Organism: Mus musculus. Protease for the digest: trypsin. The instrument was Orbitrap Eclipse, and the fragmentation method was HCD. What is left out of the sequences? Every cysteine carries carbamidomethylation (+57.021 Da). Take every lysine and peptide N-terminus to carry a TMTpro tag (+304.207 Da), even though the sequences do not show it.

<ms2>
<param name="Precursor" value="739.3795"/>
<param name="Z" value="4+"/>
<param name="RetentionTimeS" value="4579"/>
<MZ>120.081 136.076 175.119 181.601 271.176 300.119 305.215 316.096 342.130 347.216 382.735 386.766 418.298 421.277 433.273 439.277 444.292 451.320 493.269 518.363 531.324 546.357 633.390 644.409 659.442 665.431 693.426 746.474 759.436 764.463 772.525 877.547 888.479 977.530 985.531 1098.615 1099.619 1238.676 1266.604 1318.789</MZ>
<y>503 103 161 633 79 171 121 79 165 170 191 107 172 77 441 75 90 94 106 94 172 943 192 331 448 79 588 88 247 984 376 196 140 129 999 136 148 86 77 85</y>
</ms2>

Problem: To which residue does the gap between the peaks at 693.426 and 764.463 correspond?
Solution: The separation is 71.037, consistent with alanine (A) at residue mass 71.037.

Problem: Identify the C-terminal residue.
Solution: R, arginine.

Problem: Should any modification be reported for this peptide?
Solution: Yes; oxidation on M14.

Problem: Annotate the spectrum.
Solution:
175.119 → y1 +R
444.292 → y4 +GVI
531.324 → y5 +S
644.409 → y6 +L
759.436 → y7 +D
888.479 → y8 +E
985.531 → y9 +P
493.269 → y9²⁺
1098.615 → y10 +L
433.273 → b1 +Q
546.357 → b2 +L
693.426 → b3 +F
764.463 → b4 +A
877.547 → b5 +L
271.176 → y2-NH3
1238.676 → y12-CH4SO
518.363 → a2
665.431 → a3
342.130 → int PED
120.081 → imm. F
305.215 → cleaved tag
1099.619 → y10 isotope

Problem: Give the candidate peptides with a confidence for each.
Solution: QLFALSCAAEEQGM(ox)LPEDLSGVIR (prob. 99%)

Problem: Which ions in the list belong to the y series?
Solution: y1, y4, y5, y6, y7, y8, y9 and y10.